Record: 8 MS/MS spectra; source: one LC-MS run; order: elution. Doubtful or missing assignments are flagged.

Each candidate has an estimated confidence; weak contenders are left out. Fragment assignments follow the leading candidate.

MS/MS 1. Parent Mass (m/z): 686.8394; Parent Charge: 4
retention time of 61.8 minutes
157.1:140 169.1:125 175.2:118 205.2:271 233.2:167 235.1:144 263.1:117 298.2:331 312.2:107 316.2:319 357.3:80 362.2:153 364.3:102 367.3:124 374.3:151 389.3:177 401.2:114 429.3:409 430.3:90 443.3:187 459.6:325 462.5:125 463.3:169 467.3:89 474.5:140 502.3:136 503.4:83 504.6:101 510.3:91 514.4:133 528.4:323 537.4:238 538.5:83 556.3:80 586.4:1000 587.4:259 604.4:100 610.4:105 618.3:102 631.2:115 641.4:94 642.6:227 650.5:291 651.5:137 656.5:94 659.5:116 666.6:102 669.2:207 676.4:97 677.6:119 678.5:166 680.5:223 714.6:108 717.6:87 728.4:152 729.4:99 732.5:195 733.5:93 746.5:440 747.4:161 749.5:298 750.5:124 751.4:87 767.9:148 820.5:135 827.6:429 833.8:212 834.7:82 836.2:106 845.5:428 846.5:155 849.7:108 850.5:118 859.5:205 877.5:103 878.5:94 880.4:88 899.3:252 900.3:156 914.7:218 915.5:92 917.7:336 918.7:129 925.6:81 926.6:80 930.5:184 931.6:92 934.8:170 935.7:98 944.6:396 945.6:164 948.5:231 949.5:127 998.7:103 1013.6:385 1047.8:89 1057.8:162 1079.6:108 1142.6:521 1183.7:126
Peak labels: 374.3 y3 +NLK, 537.4 y4 +Y, 650.5 y5 +L, 749.5 y6 +V, 820.5 y7 +A, 917.7 y8 +P, 459.6 y8(2+), 1183.7 y10 +HE, 717.6 y12(2+) +HL, 767.9 y13(2+) +T, 833.8 y14(2+) +M, 556.3 y14(3+), 899.3 y15(2+) +M, 934.8 y16(2+) +A, 1057.8 y18(2+) +DM, 389.3 b3 +YD[Dehydrated]K, 502.3 b4 +I, 316.2 b5(2+) +E, 746.5 b6 +D, 877.5 b7 +M, 948.5 b8 +A, 1079.6 b9 +M, 656.5 b11(2+) +MT, 914.7 b15(2+), 998.7 b17(2+) +PA, 357.3 y3-NH3, 728.4 b6-H2O, 930.5 b8-H2O, 233.2 a2, 538.5 y4+i, 651.5 y5+i, 747.4 b6+i, 750.5 y6+i, 918.7 y8+i, 931.6 b8-H2O+i, 949.5 b8+i
Hits: {"YD[Dehydrated]KIEDMAMMTHLHEPAVLYNLK": "65%", "YDKIE[Dehydrated]DMAMMTHLHEPAVLYNLK": "15%", "YDKIED[Dehydrated]MAMMTHLHEPAVLYNLK": "5%", "something else": "15%"}
The fragments leave the site open.

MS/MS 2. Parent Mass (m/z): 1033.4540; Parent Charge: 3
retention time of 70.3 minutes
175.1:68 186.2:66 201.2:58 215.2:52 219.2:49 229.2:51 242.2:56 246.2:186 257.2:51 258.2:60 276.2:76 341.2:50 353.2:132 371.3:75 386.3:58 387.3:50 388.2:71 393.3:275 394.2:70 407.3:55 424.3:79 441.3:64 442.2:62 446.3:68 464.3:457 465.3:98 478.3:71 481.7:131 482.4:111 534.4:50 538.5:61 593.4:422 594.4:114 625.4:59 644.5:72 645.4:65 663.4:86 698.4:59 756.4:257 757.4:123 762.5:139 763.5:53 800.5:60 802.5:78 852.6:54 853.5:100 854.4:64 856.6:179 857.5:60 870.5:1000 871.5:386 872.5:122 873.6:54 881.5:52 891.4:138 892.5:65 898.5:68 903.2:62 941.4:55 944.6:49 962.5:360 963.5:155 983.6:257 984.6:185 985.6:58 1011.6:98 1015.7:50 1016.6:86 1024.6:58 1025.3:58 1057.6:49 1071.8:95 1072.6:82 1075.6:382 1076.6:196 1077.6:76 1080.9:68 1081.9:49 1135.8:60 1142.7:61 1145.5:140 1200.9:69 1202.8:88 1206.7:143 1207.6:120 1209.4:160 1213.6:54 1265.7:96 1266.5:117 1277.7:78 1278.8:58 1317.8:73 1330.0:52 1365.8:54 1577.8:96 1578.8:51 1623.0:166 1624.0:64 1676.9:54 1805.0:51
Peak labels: 246.2 y2 +VK, 393.3 y3 +F, 464.3 y4 +A, 593.4 y5 +E, 756.4 y6 +Y, 870.5 y7 +N, 983.6 y8 +I, 276.2 b2 +M[Oxidation]K, 534.4 b4 +EE, 663.4 b5 +E, 762.5 b6 +V, 891.4 b7 +E, 962.5 b8 +A, 481.7 b8(2+), 1075.6 b9 +L, 538.5 b9(2+), 1206.7 b10 +M, 1277.7 b11 +A, 229.2 y2-NH3, 852.6 y7-H2O, 853.5 y7-NH3, 258.2 b2-H2O, 388.2 b3-NH3, 1057.6 b9-H2O, 394.2 y3+i, 465.3 y4+i, 594.4 y5+i, 757.4 y6+i, 763.5 b6+i, 854.4 y7-NH3+i, 871.5 y7+i, 892.5 b7+i, 963.5 b8+i, 984.6 y8+i, 1076.6 b9+i, 1207.6 b10+i, 1278.8 b11+i
Hits: {"M[Oxidation]KEEEVEALMAGQEDSNGC[Trioxidation]INYEAFVK": "70%", "something else": "30%"}

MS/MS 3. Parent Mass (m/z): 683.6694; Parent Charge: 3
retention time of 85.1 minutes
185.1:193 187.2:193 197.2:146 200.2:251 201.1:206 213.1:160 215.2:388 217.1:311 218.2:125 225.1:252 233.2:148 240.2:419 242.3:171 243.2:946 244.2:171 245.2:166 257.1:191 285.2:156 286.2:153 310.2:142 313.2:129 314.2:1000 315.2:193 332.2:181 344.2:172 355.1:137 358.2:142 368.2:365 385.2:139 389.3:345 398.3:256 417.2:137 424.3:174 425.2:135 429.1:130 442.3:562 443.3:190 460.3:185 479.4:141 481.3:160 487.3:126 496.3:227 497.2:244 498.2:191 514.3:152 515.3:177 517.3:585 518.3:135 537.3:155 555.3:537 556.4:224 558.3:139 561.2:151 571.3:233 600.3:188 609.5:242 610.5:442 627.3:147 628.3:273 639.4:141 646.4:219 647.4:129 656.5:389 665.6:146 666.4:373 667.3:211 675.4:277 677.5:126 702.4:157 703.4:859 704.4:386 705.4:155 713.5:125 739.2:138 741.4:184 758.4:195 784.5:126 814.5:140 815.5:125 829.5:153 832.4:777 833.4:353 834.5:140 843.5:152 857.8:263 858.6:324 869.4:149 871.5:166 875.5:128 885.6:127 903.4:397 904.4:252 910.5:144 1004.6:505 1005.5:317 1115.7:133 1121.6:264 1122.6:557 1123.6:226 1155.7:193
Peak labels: 218.2 y2 +AK, 332.2 y4 +GG, 389.3 y5 +G, 460.3 y6 +A, 517.3 y7 +G, 646.4 y8 +E, 703.4 y9 +G, 832.4 y10 +E, 903.4 y11 +A, 1004.6 y12 +T, 243.2 b2 +[Formyl]-TL, 314.2 b3 +A, 442.3 b4 +Q, 555.3 b5 +L, 609.5 b12(2+), 200.2 y2-H2O, 225.1 b2-H2O, 424.3 b4-H2O, 537.3 b5-H2O, 829.5 b8-NH3, 215.2 a2, 702.4 b6 or b14(2+), 518.3 y7+i, 556.4 b5+i, 704.4 y9+i, 833.4 y10+i, 904.4 y11+i, 1005.5 y12+i
Hits: {"[Formyl]-TLAQLFSGAQTAEGEGAGGGAK": "85%", "something else": "15%"}

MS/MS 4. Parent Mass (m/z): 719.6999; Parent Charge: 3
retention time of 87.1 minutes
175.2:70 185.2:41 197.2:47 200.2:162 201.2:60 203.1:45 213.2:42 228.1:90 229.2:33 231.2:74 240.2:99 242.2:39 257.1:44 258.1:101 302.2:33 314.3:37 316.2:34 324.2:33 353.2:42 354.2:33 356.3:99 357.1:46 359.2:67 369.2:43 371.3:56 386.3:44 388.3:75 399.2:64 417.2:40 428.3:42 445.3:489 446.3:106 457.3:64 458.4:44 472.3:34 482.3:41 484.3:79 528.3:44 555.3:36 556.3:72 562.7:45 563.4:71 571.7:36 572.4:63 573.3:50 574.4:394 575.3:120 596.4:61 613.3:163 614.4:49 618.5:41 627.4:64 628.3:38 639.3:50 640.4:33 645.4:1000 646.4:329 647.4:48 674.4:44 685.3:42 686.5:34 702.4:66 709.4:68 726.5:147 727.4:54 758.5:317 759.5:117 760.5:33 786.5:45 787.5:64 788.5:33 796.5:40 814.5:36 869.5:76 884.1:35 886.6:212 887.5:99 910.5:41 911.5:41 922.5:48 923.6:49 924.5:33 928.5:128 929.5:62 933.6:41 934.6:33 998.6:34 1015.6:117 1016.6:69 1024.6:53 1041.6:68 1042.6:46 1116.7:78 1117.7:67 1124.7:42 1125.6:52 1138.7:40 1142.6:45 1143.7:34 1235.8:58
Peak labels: 175.2 y1 +R, 388.3 y3 +GK[Formyl], 445.3 y4 +G, 574.4 y5 +E, 645.4 y6 +A, 758.5 y7 +I, 886.6 y8 +Q, 1015.6 y9 +E, 228.1 b2 +NL, 356.3 b3 +Q, 484.3 b4 +Q, 613.3 b5 +E, 726.5 b6 +I, 928.5 b8 +SD, 1041.6 b9 +L, 1142.6 b10 +T, 556.3 y5-H2O, 869.5 y8-NH3, 596.4 b5-NH3, 709.4 b6-NH3, 796.5 b7-NH3, 910.5 b8-H2O, 911.5 b8-NH3, 1124.7 b10-H2O, 200.2 a2, 446.3 y4+i, 575.3 y5+i, 614.4 b5+i, 646.4 y6+i, 727.4 b6+i, 759.5 y7+i, 887.5 y8+i, 929.5 b8+i, 1016.6 y9+i, 1042.6 b9+i, 1143.7 b10+i
Hits: {"NLQQEISDLTEQIAEGGK[Formyl]R": "90%"}

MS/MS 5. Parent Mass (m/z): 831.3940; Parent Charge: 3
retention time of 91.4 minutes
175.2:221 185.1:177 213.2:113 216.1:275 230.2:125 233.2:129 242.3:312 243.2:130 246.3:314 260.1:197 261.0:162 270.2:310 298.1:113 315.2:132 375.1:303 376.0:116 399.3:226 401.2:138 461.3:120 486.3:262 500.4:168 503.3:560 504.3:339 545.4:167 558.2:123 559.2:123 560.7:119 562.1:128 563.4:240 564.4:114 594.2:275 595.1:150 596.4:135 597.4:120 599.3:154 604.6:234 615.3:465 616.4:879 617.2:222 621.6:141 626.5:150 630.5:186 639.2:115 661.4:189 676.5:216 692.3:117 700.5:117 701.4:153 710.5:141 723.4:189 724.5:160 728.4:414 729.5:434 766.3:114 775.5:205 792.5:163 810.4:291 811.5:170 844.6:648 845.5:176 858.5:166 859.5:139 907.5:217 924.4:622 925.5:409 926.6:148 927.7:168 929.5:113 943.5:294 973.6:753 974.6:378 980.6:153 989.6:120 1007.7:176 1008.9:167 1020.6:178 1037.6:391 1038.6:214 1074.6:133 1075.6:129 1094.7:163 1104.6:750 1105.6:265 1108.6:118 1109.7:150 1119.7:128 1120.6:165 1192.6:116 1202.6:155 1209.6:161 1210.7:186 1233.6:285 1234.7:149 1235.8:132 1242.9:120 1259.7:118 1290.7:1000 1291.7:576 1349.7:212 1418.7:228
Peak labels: 175.2 y1 +R, 246.3 y2 +A, 375.1 y3 +E, 503.3 y4 +Q, 616.4 y5 +L, 729.5 y6 +I, 844.6 y7 +D, 973.6 y8 +E, 1104.6 y9 +M, 1233.6 y10 +E, 1290.7 y11 +G, 1418.7 y12 +Q, 775.5 y13(2+) +M, 270.2 b2 +[Formyl]-KL, 399.3 b3 +E, 500.4 b4 +T, 615.3 b5 +D, 728.4 b6 +I, 943.5 b8 +SQ, 1074.6 b9 +M, 1202.6 b10 +Q, 1259.7 b11 +G, 630.5 b11(2+), 486.3 y4-NH3, 599.3 y5-NH3, 242.3 a2, 617.2 y5+i, 845.5 y7+i, 974.6 y8+i, 1105.6 y9+i, 1234.7 y10+i, 1291.7 y11+i
Hits: {"[Formyl]-KLETDISQMQGEMEDILQEAR": "55%", "K[Formyl]LETDISQMQGEMEDILQEAR": "25%", "something else": "20%"}
The fragments leave the site open.

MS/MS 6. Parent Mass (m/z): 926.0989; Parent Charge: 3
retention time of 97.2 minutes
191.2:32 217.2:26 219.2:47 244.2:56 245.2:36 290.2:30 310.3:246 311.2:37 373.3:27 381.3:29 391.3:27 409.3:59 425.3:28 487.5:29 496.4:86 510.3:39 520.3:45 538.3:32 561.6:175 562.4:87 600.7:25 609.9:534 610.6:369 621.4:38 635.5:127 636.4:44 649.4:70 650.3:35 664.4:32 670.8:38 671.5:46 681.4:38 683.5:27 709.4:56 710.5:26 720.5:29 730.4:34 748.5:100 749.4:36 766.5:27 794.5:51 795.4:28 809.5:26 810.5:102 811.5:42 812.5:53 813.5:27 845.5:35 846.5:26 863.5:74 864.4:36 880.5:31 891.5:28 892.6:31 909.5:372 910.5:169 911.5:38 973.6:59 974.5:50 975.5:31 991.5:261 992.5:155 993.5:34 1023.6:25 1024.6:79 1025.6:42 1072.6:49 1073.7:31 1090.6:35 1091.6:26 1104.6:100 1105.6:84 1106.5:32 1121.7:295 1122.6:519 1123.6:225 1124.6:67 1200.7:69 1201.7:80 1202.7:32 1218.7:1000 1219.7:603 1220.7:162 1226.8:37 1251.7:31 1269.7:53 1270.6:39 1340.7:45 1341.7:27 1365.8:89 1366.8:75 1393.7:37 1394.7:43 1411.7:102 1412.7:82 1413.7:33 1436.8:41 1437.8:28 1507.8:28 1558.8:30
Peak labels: 310.3 y2 +YK, 425.3 y3 +D, 538.3 y4 +L, 709.4 y6 +GN, 810.5 y7 +T, 909.5 y8 +V, 1024.6 y9 +D, 1121.7 y10 +P, 1218.7 y11 +P, 609.9 y11(2+), 1365.8 y12 +F, 683.5 y12(2+), 1436.8 y13 +A, 1507.8 y14 +A, 391.3 b3 +[Formyl]-FSK, 649.4 b5 +EE, 748.5 b6 +V, 863.5 b7 +D, 991.5 b8 +Q, 496.4 b8(2+), 1122.6 b9 +M, 1269.7 b10 +F, 635.5 b10(2+), 1340.7 b11 +A, 1411.7 b12 +A, 1558.8 b13 +F, 891.5 y8-H2O, 1200.7 y11-H2O, 1201.7 y11-NH3, 373.3 b3-H2O, 730.4 b6-H2O, 845.5 b7-H2O, 973.6 b8-H2O, 1251.7 b10-H2O, 1393.7 b12-H2O, 561.6 y10(2+) or b9(2+), 1104.6 y10-NH3 or b9-H2O, 650.3 b5+i, 710.5 y6+i, 749.4 b6+i, 811.5 y7+i, 864.4 b7+i, 910.5 y8+i, 992.5 b8+i, 1123.6 b9+i, 1202.7 y11-NH3+i, 1219.7 y11+i, 1270.6 b10+i, 1341.7 b11+i, 1366.8 y12+i, 1412.7 b12+i, 1437.8 y13+i
Hits: {"[Formyl]-FSKEEVDQMFAAFPPDVTGNLDYK": "70%", "FS[Formyl]KEEVDQMFAAFPPDVTGNLDYK": "10%", "something else": "20%"}
The fragments leave the site open.

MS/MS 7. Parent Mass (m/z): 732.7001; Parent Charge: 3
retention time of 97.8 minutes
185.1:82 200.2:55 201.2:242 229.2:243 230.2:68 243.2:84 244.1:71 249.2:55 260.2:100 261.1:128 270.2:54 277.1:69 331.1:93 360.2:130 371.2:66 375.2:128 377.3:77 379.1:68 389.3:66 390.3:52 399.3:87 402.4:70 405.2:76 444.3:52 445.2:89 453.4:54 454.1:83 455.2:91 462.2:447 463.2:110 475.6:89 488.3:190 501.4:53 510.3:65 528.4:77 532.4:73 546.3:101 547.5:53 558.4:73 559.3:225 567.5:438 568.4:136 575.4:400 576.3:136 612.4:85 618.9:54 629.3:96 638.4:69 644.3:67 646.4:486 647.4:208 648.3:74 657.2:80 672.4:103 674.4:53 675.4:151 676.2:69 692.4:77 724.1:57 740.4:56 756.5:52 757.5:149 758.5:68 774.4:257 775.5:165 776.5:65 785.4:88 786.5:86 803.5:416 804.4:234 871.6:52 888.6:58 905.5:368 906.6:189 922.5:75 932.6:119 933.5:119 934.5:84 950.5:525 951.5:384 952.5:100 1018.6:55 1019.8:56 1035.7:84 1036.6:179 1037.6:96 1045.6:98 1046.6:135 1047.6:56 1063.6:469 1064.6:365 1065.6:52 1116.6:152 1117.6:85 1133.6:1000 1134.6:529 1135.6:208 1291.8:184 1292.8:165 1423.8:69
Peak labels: 261.1 y2 +NK, 375.2 y3 +N, 462.2 y4 +S, 575.4 y5 +I, 774.4 y7 +QA, 905.5 y8 +M, 453.4 y8(2+), 1036.6 y9 +M, 1133.6 y10 +P, 567.5 y10(2+), 270.2 b2 +[Formyl]-KI, 399.3 b3 +E, 200.2 b3(2+), 546.3 b4 +F, 675.4 b5 +E, 803.5 b6 +Q, 402.4 b6(2+), 950.5 b7 +F, 1063.6 b8 +L, 532.4 b8(2+), 1291.8 b10 +PM, 243.2 y2-H2O, 444.3 y4-H2O, 445.2 y4-NH3, 629.3 y6-NH3, 756.5 y7-H2O, 757.5 y7-NH3, 1116.6 y10-NH3, 528.4 b4-H2O, 785.4 b6-H2O, 932.6 b7-H2O, 933.5 b7-NH3, 1045.6 b8-H2O, 1046.6 b8-NH3, 371.2 a3, 922.5 a7, 646.4 y6 or b10(2+), 463.2 y4+i, 576.3 y5+i, 676.2 b5+i, 758.5 y7-NH3+i, 775.5 y7+i, 804.4 b6+i, 906.6 y8+i, 934.5 b7-NH3+i, 951.5 b7+i, 1037.6 y9+i, 1047.6 b8-NH3+i, 1064.6 b8+i, 1117.6 y10-NH3+i, 1134.6 y10+i, 1292.8 b10+i
Hits: {"[Formyl]-KIEFEQFLPMMQAISNNK": "75%", "something else": "25%"}

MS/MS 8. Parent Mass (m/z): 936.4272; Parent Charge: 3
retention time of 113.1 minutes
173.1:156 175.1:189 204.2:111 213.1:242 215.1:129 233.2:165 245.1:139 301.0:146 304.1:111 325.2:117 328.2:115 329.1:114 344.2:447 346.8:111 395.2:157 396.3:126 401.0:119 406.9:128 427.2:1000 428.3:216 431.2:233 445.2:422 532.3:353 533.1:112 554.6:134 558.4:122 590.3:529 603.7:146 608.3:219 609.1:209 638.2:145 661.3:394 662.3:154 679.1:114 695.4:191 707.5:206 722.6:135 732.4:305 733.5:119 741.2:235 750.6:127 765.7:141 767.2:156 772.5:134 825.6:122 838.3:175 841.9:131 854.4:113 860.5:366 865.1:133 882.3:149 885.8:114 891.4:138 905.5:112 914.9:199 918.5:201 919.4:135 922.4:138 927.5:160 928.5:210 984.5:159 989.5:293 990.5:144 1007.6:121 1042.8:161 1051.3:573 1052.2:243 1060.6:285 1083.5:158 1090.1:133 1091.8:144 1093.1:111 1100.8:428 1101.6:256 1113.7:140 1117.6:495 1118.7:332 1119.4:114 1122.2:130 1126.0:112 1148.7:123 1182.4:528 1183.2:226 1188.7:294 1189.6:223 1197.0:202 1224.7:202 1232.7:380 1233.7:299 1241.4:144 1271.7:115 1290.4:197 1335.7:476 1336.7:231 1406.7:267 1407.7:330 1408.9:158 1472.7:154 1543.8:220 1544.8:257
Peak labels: 175.1 y1 +R, 532.3 y5, 661.3 y6 +E, 732.4 y7 +A, 860.5 y8 +Q, 989.5 y9 +E, 1060.6 y10 +A, 1117.6 y11 +G, 1188.7 y12 +A, 1335.7 y13 +F, 1406.7 y14 +A, 1543.8 y15 +H, 772.5 y15(2+), 927.5 y17(2+) +FY, 1007.6 y18(2+) +C[Carbamidomethyl], 1051.3 y19(2+) +S, 1100.8 y20(2+) +V, 1182.4 y21(2+) +Y, 1232.7 y22(2+) +T, 213.1 b2 +[Formyl]-AI, 344.2 b3 +M, 445.2 b4 +T, 608.3 b5 +Y, 707.5 b6 +V, 1472.7 b12, 1224.7 b22(2+), 427.2 b4-H2O, 590.3 b5-H2O, 1083.5 b9-H2O, 428.3 b4-H2O+i, 533.1 y5+i, 662.3 y6+i, 733.5 y7+i, 990.5 y9+i, 1118.7 y11+i, 1189.6 y12+i, 1336.7 y13+i, 1544.8 y15+i
Hits: {"[Formyl]-AIMTYVSC[Carbamidomethyl]FYHAFAGAEQAETAANR": "85%", "something else": "15%"}

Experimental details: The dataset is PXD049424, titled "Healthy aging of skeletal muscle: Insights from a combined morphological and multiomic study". Taxon: Homo sapiens. Label-free proteomic profiling of healthy human skeletal muscle biopsies from two groups, to describe molecular differences in muscle under physiological conditions. The proteomes of the two groups were compared as part of a combined morphological, transcriptomic and proteomic study. Recorded for this sample: material: skeletal muscle biopsy; clinical group: healthy (no neuromuscular disorder); extract: whole tissue protein lysate, tryptic digest. For digestion, trypsin was used. Mass spectrometer: Orbitrap Fusion Lumos. Fragmentation method: HCD. Expect fragment mass errors of up to 0.5 m/z.